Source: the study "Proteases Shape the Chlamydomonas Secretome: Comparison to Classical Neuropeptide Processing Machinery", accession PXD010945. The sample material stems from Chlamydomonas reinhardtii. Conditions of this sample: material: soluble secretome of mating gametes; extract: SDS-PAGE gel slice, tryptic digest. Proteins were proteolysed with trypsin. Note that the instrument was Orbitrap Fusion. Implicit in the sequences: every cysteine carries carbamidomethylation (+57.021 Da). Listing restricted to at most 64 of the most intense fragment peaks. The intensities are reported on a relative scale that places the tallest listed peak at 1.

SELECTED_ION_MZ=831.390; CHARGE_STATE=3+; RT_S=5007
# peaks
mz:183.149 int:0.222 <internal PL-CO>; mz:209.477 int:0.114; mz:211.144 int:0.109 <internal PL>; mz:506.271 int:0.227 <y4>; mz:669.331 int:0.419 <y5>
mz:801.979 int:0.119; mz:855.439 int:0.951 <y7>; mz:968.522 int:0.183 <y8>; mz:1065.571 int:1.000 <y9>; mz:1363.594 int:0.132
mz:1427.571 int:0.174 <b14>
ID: GM[+15.9949]GENLASHDVDGQPLSVYPAYR
Reliability: about even
Precursor neutral mass: 2491.148 Da